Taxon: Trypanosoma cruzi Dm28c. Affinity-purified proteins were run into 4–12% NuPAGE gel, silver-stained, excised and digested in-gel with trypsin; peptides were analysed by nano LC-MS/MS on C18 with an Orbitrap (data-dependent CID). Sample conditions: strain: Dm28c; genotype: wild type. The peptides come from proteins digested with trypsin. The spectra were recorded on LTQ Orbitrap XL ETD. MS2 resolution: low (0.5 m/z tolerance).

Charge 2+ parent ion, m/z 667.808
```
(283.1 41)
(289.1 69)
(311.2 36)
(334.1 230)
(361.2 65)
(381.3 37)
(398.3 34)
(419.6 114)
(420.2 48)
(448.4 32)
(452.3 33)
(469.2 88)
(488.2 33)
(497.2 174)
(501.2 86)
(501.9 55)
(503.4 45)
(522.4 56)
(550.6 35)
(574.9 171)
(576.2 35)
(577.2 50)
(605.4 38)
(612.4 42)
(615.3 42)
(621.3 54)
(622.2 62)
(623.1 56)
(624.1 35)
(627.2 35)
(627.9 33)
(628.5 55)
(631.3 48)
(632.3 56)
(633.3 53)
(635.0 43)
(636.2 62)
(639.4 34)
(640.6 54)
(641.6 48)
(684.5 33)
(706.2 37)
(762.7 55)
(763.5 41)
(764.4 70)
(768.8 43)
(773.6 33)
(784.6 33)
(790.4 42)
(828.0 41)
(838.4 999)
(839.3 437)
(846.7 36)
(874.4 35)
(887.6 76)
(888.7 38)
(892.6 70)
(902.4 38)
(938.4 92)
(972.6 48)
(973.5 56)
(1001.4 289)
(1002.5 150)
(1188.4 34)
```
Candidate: DAFYPQTMAYK (prob. 98%)
Mods: none; Calculated monoisotopic mass: 1333.6013 Da; Intensity explained: 54%; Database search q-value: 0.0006; Observed mass: 1333.601 Da; Residues whose order the peaks leave open: D1-A2, P5-M8, A9-Y10
Interpreted peaks:
```
(283.1 41) "none"
(289.1 69) "none"
(311.2 36) "none"
(334.1 230) "b3"
(361.2 65) "none"
(381.3 37) "y3"
(398.3 34) "none"
(419.6 114) "y7 2+"
(420.2 48) "none"
(448.4 32) "none"
(452.3 33) "none"
(469.2 88) "a4"
(488.2 33) "none"
(497.2 174) "b4"
(501.2 86) "y8 2+"
(501.9 55) "none"
(503.4 45) "none"
(522.4 56) "none"
(550.6 35) "none"
(574.9 171) "y9 2+"
(576.2 35) "b5-H2O"
(577.2 50) "none"
(605.4 38) "none"
(612.4 42) "none"
(615.3 42) "none"
(621.3 54) "none"
(622.2 62) "none"
(623.1 56) "none"
(624.1 35) "none"
(627.2 35) "none"
(627.9 33) "none"
(628.5 55) "none"
(631.3 48) "none"
(632.3 56) "none"
(633.3 53) "none"
(635.0 43) "none"
(636.2 62) "none"
(639.4 34) "none"
(640.6 54) "none"
(641.6 48) "none"
(684.5 33) "none"
(706.2 37) "none"
(762.7 55) "none"
(763.5 41) "none"
(764.4 70) "none"
(768.8 43) "none"
(773.6 33) "none"
(784.6 33) "none"
(790.4 42) "none"
(828.0 41) "none"
(838.4 999) "y7"
(839.3 437) "y7 isotope"
(846.7 36) "none"
(874.4 35) "none"
(887.6 76) "none"
(888.7 38) "none"
(892.6 70) "none"
(902.4 38) "none"
(938.4 92) "none"
(972.6 48) "none"
(973.5 56) "none"
(1001.4 289) "y8"
(1002.5 150) "y8 isotope"
(1188.4 34) "b10"
```